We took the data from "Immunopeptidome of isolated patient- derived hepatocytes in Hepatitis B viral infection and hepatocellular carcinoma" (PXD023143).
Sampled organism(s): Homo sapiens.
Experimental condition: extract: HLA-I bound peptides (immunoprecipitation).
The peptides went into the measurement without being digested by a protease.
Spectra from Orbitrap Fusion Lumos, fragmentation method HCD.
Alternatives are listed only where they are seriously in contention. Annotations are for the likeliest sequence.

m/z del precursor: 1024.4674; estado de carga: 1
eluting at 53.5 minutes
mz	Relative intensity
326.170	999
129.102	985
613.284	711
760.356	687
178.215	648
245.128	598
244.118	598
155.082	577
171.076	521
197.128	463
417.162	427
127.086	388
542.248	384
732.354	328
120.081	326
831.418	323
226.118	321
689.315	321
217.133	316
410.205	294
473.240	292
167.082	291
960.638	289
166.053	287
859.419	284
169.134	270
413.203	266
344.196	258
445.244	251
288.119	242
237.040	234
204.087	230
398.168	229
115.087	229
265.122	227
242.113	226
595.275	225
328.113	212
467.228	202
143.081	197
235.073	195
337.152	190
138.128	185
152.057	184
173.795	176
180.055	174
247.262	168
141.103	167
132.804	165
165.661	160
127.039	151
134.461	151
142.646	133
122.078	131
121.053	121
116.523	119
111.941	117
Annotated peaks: y1 +M(ox) = 166.053, y2 +V = 265.122, b2 +FP = 245.128, b3 +V = 344.196, b4 +E = 473.240, b6 +SE = 689.315, b7 +A = 760.356, b8 +V = 859.419, a2 = 217.133, a4 = 445.244, a7 = 732.354, internal SEA = 288.119, internal PVE = 326.170, internal PVES = 413.203, internal ESEA = 417.162, internal PVESE = 542.248, internal PVESEA = 613.284, imm. F = 120.081
Proposed sequence: FPVESEAVM(ox) 0.99
PTMs: oxidation on M9 | Theoretical neutral mass: 1023.4583 Da | Bond coverage: 6 of 8 | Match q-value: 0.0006 | Species: Homo sapiens | Residues the ladder does not order: F1-P2, S5-E6